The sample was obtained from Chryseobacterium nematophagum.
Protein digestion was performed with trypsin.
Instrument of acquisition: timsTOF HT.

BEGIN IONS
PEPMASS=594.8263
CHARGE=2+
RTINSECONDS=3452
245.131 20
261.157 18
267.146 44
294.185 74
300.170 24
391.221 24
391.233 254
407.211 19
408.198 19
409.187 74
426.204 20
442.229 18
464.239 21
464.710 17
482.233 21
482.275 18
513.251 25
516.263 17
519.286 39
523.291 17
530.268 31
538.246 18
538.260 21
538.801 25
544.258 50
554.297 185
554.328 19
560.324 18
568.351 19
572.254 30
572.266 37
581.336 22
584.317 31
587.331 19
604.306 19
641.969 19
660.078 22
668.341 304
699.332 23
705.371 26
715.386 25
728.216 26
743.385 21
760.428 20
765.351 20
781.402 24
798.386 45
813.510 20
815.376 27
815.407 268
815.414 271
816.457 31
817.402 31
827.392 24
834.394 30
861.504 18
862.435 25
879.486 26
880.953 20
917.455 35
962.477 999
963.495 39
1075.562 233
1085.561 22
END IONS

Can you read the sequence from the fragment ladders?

The precursor m/z of 594.8263 at charge 2+ translates to a neutral mass of 1187.638 Da.

Reading from the C-terminal end, the y series starts at water plus a proton (19.018):
y2 294.185: +275.167 = tentatively F + K, order unknown
y3 391.233: +97.048 = P
y4 554.297: +163.064 = Y
y5 668.341: +114.044 = N
y6 815.407: +147.066 = F
y7 962.477: +147.070 = F
y8 1075.562: +113.085 = L/I
Remaining mass between the last y ion and MH+: 113.08 = L/I

That gives LLFFNYP<gap 275.167>; these steps do not settle the rest. Read L as L or I.

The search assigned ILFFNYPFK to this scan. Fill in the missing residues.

275.167 Da is FK, whose residues add up to 275.163.
Calculated mass 1187.638 Da; observed 1187.638 Da.

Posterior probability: 99%
Ion assignments: y2+ 294.19 | y3+ 391.23 | y4+ 554.30 | y5+ 668.34 | y6+ 815.41 | y7+ 962.48 | y8+ 1075.56 | y6-NH3+ 798.39 | int(FFN) 409.19 | int(FFNY) 572.25